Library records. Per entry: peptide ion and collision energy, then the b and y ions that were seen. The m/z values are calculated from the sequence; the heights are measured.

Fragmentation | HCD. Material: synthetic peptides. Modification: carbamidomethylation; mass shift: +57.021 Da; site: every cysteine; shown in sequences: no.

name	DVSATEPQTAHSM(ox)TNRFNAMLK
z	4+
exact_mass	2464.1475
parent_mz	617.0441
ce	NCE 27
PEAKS
147.113	0.135 "y1"
215.103	0.386 "b2"
302.135	0.120 "b3"
621.638	0.960 "y16^3+"
664.652	0.089 "y17^3+"
698.335	0.201 "y18^3+"
722.014	0.071 "y19^3+"
733.356	0.154 "y12^2+"
751.025	0.390 "y20^3+"
819.398	0.201 "y14^2+"
883.427	0.112 "y15^2+"
931.954	1.000 "y16^2+"
996.475	0.086 "y17^2+"
1046.999	0.065 "y18^2+"

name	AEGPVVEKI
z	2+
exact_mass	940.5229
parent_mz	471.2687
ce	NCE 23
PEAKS
132.102	0.064 "y1"
201.087	0.716 "b2"
258.108	0.137 "b3"
260.197	0.150 "y2"
294.192	0.007 "y5^2+"
342.718	0.172 "y6^2+"
355.161	0.007 "b4"
371.229	0.550 "y7^2+"
389.239	0.153 "y3"
405.721	0.019 "b8^2+"
435.750	0.068 "y8^2+"
454.230	0.056 "b5"
488.308	0.216 "y4"
553.298	0.062 "b6"
587.376	0.067 "y5"
682.341	0.070 "b7"
684.429	0.165 "y6"
741.451	1.000 "y7"
810.436	0.044 "b8"
870.493	0.046 "y8"

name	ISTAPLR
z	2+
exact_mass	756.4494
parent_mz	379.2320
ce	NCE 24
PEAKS
175.119	0.030 "y1"
201.123	0.319 "b2"
228.650	0.024 "y4^2+"
279.174	0.023 "y5^2+"
288.203	0.006 "y2"
302.171	0.012 "b3"
322.690	0.012 "y6^2+"
373.208	0.009 "b4"
385.256	0.423 "y3"
456.293	0.245 "y4"
470.261	0.001 "b5"
557.341	1.000 "y5"
644.373	0.981 "y6"

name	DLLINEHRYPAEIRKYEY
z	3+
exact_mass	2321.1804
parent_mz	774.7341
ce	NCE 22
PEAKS
182.081	0.124 "y1"
229.118	0.387 "b2"
342.202	0.484 "b3"
436.237	0.086 "y6^2+"
455.286	0.114 "b4"
496.270	0.120 "b8^2+"
577.801	0.373 "b9^2+"
584.803	0.237 "y9^2+"
602.282	0.055 "y4"
626.328	0.049 "b10^2+"
666.335	0.059 "y10^2+"
698.372	0.064 "b6"
726.367	0.107 "b12^2+"
744.386	0.208 "y11^2+"
812.915	0.253 "y12^2+"
877.436	0.145 "y13^2+"
925.008	0.072 "b15^2+"
934.458	1.000 "y14^2+"
991.000	0.734 "y15^2+"
1047.542	0.277 "y16^2+"
1071.061	0.062 "b17^2+"
1071.547	0.099 "y8"
1168.600	0.119 "y9"

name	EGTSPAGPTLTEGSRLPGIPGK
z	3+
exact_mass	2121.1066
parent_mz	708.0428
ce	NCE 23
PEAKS
147.113	0.006 "y1"
187.071	0.015 "b2"
204.134	0.004 "y2"
288.119	0.049 "b3"
301.187	0.095 "y3"
375.151	0.082 "b4"
472.204	0.008 "b5"
491.296	0.011 "y10^2+"
543.241	0.018 "b6"
555.817	0.004 "y11^2+"
568.345	0.024 "y6"
600.262	0.014 "b7"
606.341	0.033 "y12^2+"
662.883	0.011 "y13^2+"
713.407	0.005 "y14^2+"
761.933	0.206 "y15^2+"
790.444	0.438 "y16^2+"
825.962	0.133 "y17^2+"
854.929	0.005 "b18^2+"
874.489	1.000 "y18^2+"
911.471	0.026 "b19^2+"
918.005	0.154 "y19^2+"
959.997	0.004 "b20^2+"
968.529	0.023 "y20^2+"
981.584	0.005 "y10"
997.039	0.008 "y21^2+"
1110.627	0.003 "y11"

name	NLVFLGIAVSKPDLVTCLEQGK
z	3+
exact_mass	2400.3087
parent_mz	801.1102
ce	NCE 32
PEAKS
147.113	0.059 "y1"
204.134	0.132 "y2"
228.134	0.947 "b2"
327.203	1.000 "b3"
332.193	0.177 "y3"
418.203	0.027 "y7^2+"
461.235	0.115 "y4"
474.271	0.147 "b4"
574.320	0.088 "y5"
587.355	0.055 "b5"
630.319	0.058 "y11^2+"
644.377	0.039 "b6"
694.366	0.100 "y12^2+"
734.350	0.141 "y6"
737.882	0.111 "y13^2+"
787.416	0.082 "y14^2+"
822.935	0.231 "y15^2+"
835.398	0.295 "y7"
879.477	0.079 "y16^2+"
907.988	0.456 "y17^2+"
934.466	0.106 "y8"
964.530	0.281 "y18^2+"
1038.064	0.452 "y19^2+"
1047.550	0.051 "y9"
1087.598	0.279 "y20^2+"
1162.577	0.054 "y10"
1259.630	0.891 "y11"
1387.725	0.105 "y12"
1474.757	0.217 "y13"
1573.825	0.059 "y14"
1644.863	0.073 "y15"

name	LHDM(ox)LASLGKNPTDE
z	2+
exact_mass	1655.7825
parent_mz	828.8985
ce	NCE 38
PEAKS
148.060	0.073 "y1"
251.150	1.000 "b2"
263.087	0.088 "y2"
364.135	0.159 "y3"
366.177	0.459 "b3"
461.188	0.620 "y4"
513.213	0.210 "b4"
575.231	0.085 "y5"
598.808	0.022 "b11^2+"
626.297	0.107 "b5"
647.335	0.013 "b12^2+"
697.334	0.110 "b6"
703.326	0.045 "y6"
760.347	0.074 "y7"
784.366	0.073 "b7"
873.431	0.018 "y8"
897.450	0.034 "b8"
954.471	0.036 "b9"
960.463	0.031 "y9"
1031.500	0.021 "y10"
1082.566	0.016 "b10"
1196.609	0.022 "b11"

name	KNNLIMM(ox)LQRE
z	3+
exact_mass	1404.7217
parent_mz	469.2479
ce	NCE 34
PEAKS
148.060	1.000 "y1"
243.145	0.061 "b2"
304.162	0.131 "y2"
357.188	0.131 "b3"
412.194	0.064 "y6^2+"
432.220	0.370 "y3"
470.272	0.445 "b4"
545.304	0.606 "y4"
583.356	0.441 "b5"
692.340	0.319 "y5"
714.397	0.131 "b6"
823.380	0.254 "y6"

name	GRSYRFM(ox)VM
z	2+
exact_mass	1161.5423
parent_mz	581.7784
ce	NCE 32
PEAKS
150.058	1.000 "y1"
214.130	0.498 "b2"
249.127	0.643 "y2"
310.667	0.517 "b5^2+"
384.201	0.230 "b6^2+"
457.719	0.240 "b7^2+"
507.253	0.310 "b8^2+"
620.326	0.101 "b5"
862.395	0.157 "y6"
949.427	0.579 "y7"

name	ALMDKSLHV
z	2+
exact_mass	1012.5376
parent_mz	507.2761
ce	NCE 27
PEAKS
118.086	0.291 "y1"
185.128	0.644 "b2"
255.145	0.272 "y2"
415.215	0.721 "y7^2+"
431.196	0.146 "b4"
448.737	0.497 "b8^2+"
455.261	0.151 "y4"
471.758	0.367 "y8^2+"
583.356	0.227 "y5"
698.383	0.472 "y6"
829.424	1.000 "y7"
896.466	0.141 "b8"

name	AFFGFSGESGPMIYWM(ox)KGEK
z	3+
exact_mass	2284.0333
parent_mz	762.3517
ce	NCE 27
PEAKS
147.113	0.161 "y1"
219.113	0.690 "b2"
333.177	0.078 "y3"
366.181	0.106 "b3"
423.203	0.254 "b4"
461.272	0.076 "y4"
570.271	0.084 "b5"
649.817	0.090 "y10^2+"
721.844	0.176 "y12^2+"
786.365	0.111 "y13^2+"
794.387	0.072 "y6"
814.876	0.656 "y14^2+"
858.392	1.000 "y15^2+"
931.926	0.405 "y16^2+"
957.450	0.315 "y7"
960.437	0.992 "y17^2+"
1033.971	0.763 "y18^2+"
1298.627	0.106 "y10"

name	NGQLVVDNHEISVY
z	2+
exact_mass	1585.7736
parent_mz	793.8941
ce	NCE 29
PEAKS
172.072	0.123 "b2"
182.081	0.223 "y1"
281.150	0.132 "y2"
300.130	1.000 "b3"
413.214	0.445 "b4"
431.209	0.007 "y7^2+"
481.266	0.003 "y4"
512.283	0.121 "b5"
553.765	0.041 "b10^2+"
587.791	0.016 "y10^2+"
611.351	0.032 "b6"
653.823	0.034 "b12^2+"
726.378	0.010 "b7"
747.367	0.030 "y6"
861.410	0.033 "y7"
976.437	0.076 "y8"
1075.505	0.130 "y9"
1106.522	0.077 "b10"
1174.574	0.127 "y10"
1219.607	0.074 "b11"
1287.658	0.079 "y11"
1306.639	0.043 "b12"
1405.707	0.006 "b13"

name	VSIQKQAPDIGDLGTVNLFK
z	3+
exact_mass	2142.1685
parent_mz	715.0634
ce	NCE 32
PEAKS
147.113	0.106 "y1"
187.108	0.198 "b2"
294.181	0.199 "y2"
300.192	0.020 "b3"
378.224	0.023 "b7^2+"
407.265	0.090 "y3"
428.250	0.139 "b4"
446.269	0.017 "y8^2+"
484.264	0.136 "b9^2+"
521.308	0.215 "y4"
540.806	0.029 "b10^2+"
556.345	0.067 "b5"
620.377	0.166 "y5"
626.830	0.086 "b12^2+"
684.404	0.169 "b6"
694.875	0.083 "y13^2+"
711.883	0.015 "b14^2+"
721.424	0.231 "y6"
755.441	0.479 "b7"
778.446	1.000 "y7"
858.470	0.056 "y16^2+"
891.530	0.332 "y8"
967.521	0.279 "b9"
979.041	0.020 "y18^2+"
1006.557	0.228 "y9"
1022.557	0.058 "y19^2+"
1063.578	0.501 "y10"
1080.605	0.053 "b10"
1176.662	0.070 "y11"
1252.653	0.067 "b12"
1291.689	0.017 "y12"
1388.742	0.064 "y13"